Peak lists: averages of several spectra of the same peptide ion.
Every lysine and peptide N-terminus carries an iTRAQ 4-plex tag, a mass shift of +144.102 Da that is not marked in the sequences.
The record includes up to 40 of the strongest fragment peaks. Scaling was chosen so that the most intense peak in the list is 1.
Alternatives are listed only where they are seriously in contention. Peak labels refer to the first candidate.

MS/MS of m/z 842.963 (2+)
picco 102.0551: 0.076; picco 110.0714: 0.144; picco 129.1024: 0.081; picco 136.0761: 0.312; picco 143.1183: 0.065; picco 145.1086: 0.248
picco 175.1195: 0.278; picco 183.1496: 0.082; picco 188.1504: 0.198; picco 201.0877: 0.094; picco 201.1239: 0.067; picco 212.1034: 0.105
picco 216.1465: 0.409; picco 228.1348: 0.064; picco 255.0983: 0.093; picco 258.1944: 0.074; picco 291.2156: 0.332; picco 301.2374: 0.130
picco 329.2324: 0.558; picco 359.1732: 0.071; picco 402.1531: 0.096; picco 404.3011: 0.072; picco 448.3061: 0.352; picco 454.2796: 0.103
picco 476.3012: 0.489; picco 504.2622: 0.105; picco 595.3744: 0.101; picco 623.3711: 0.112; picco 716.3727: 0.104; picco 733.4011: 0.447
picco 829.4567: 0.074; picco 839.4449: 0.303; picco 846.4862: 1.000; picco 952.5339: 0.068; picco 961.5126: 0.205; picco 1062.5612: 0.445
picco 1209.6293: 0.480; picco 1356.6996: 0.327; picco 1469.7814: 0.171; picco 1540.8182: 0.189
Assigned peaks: whole tag = 145.1086; y1 = 175.1195; a1 = 188.1504; int SL = 201.1239; int PN = 212.1034; b1 = 216.1465; a2 = 301.2374; b2 = 329.2324; int PNF = 359.1732; a3 = 448.3061; b3 = 476.3012; a4 = 595.3744; b4 = 623.3711; y6-NH3 = 716.3727; y6 = 733.4011; y7-NH3 = 829.4567; b6 = 839.4449; y7 = 846.4862; b7 = 952.5339; y8 = 961.5126; y9 = 1062.5612; y10 = 1209.6293; y11 = 1356.6996; y12 = 1469.7814
Candidate: ALFFTDLPNFSLR [99%]
PTMs: only the fixed ones; Formula: C78[13C]3H121N18[15N]O20; Monoisotopic mass: 1683.9106 Da; Bonds covered: 8 of 12; Order not shown by the fragments: P8-L12

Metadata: Sampled organism(s): Plasmodium falciparum. Fragmentation was carried out by HCD.